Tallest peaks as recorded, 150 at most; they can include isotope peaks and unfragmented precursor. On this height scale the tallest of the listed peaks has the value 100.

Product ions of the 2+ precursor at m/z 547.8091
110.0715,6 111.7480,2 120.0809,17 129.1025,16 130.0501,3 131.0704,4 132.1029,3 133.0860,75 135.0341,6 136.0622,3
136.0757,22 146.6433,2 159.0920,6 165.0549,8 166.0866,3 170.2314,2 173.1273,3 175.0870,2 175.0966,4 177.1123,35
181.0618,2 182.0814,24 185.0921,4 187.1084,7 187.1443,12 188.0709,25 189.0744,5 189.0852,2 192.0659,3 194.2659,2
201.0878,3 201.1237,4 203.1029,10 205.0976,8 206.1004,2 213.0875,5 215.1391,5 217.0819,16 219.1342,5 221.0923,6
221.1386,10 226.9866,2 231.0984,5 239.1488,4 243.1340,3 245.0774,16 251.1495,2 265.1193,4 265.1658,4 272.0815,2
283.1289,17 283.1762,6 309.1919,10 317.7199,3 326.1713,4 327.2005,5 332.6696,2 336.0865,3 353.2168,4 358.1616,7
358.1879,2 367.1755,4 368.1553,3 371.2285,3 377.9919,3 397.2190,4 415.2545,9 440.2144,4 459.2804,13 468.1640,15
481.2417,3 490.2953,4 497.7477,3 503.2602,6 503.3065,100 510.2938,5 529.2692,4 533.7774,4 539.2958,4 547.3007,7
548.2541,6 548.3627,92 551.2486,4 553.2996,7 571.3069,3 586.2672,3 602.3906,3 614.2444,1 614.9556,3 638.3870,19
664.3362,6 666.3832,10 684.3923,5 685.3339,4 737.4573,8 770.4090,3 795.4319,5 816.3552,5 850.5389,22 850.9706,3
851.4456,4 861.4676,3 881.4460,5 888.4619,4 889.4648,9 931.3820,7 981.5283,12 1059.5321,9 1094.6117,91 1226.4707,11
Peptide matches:
* DELVKKYSL, probability 90%
Modified residues: none
Formula: C50H83N11O16
Precursor error: +1.6 ppm
Matched intensity: 21%
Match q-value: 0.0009
Measured neutral mass: 1093.604 Da
Ion assignments: 132.10 y1 | 219.13 y2 | 510.29 y4 | 638.39 y5 | 737.46 y6 | 850.54 y7 | 490.30 y8^2 | 245.08 b2 | 358.16 b3 | 201.12 y2-H2O | 217.08 a2 | 539.30 p-NH3^2 | 1094.61 p | 136.08 immonium Y

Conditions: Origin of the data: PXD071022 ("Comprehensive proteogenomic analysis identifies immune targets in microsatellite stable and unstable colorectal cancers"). Sampled organism(s): Homo sapiens. Sample conditions: material: primary tumor tissue (large intestine); clinical group: colorectal adenocarcinoma; extract: HLA class I peptides (W6/32 immunoprecipitation). Was there a digestion step? No, the peptides were measured without protease treatment. Instrument for these spectra: Orbitrap Ascend.